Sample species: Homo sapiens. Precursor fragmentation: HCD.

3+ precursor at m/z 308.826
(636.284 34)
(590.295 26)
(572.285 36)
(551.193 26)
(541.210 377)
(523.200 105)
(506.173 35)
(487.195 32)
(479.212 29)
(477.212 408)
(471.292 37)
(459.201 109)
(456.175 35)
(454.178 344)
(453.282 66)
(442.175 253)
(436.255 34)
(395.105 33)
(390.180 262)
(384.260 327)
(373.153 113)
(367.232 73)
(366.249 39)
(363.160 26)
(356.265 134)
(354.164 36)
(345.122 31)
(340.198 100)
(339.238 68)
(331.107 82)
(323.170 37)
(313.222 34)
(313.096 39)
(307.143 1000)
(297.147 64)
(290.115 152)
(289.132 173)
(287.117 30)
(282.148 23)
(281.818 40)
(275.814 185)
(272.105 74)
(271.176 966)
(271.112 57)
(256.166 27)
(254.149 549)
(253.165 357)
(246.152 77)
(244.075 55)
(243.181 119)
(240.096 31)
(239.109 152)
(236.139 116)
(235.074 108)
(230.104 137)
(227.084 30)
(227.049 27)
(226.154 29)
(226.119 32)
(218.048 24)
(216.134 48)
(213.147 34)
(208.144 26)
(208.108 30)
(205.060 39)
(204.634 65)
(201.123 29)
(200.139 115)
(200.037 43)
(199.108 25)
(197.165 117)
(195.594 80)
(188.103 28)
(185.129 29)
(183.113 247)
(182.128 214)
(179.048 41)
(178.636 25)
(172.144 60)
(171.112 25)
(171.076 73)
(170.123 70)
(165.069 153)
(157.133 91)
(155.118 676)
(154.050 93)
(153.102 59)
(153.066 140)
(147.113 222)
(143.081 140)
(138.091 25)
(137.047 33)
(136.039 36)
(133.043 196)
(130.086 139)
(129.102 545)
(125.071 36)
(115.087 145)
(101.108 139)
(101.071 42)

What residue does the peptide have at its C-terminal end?
It is lysine (K).

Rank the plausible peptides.
KAALSM(ox)C(cam)K
Confidence in the match: almost certain, 99%

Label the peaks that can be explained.
ion	m/z
a1	101.108
int AA-CO	115.087
y1-H2O	129.102
y1-NH3	130.086
Imm-C(cam)	133.043
int AA	143.081
y1	147.113
int AL-CO	157.133
a2	172.144
b2-H2O	182.128
b2-NH3	183.113
int AL	185.129
b2	200.139
int LS	201.123
int SM(ox)	235.074
y4-CH4SO^2	239.109
a3	243.181
b3-H2O	253.165
b3-NH3	254.149
int AAL	256.166
y4^2	271.112
b3	271.176
y2-H2O	289.132
y2-NH3	290.115
y2	307.143
y6-H2O^2	354.164
a4	356.265
b4-H2O	366.249
b4-NH3	367.232
b4	384.260
y3-CH4SO	390.180
int SM(ox)C(cam)	395.105
b5-H2O	453.282
y3	454.178
b5	471.292
y4-CH4SO	477.212
y4-H2O	523.200
y4	541.210
y5-CH4SO	590.295
y5-H2O	636.284

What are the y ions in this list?
y1, y2, y3 and y4.

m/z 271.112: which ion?
m/z: 271.112 | Ion: y4^2 | Description: the last 4 residues (SMCK), charge 2+

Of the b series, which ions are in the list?
b2, b3, b4 and b5.

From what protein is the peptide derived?
Prostaglandin-H2 D-isomerase (PTGDS, P41222), residues 59 to 66.